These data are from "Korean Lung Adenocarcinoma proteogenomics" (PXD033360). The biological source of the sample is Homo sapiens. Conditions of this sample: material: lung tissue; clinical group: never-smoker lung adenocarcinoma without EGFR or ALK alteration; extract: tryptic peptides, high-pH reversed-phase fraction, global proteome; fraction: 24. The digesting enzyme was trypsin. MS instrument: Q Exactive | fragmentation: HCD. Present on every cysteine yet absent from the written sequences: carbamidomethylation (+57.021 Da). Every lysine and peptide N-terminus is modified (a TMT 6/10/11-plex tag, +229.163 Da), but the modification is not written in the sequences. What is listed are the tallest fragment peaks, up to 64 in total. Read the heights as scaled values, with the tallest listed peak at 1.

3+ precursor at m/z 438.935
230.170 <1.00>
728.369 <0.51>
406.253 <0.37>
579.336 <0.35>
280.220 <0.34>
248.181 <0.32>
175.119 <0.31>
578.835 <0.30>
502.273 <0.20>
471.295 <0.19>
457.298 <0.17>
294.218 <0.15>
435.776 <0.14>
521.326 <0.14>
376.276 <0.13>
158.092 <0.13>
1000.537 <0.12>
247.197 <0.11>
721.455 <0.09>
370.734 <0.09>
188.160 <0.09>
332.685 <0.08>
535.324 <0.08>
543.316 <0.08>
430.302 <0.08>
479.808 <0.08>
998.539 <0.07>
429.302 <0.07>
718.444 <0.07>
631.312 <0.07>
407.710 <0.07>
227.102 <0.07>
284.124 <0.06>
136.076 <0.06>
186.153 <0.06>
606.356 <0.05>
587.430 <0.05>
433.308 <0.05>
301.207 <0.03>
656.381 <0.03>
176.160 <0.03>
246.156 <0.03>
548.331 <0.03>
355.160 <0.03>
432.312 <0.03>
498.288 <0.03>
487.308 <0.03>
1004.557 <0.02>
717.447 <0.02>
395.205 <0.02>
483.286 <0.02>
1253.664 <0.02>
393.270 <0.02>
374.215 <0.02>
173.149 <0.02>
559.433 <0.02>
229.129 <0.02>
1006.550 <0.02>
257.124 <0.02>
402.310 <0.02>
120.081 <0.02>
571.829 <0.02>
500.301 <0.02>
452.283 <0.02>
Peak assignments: 158.092 y1-NH3, 175.119 y1, 229.129 y2-NH3, 230.170 cleaved tag, 246.156 y2, 257.124 GAQ internal, 284.124 PEG internal, 294.218 b1^2, 355.160 PEGA internal, 374.215 y3, 435.776 b4^2, 471.295 b5^2, 502.273 y5, 535.324 b6^2, 559.433 a1, 587.430 b1, 631.312 y6, 728.369 y7
Proposed sequence: KPEGAQAR, near certain
Modifications: only the fixed ones; Theoretical neutral mass: 1313.7821 Da; Bonds covered: 7 of 7; Organism: Homo sapiens; Measured neutral mass: 1313.783 Da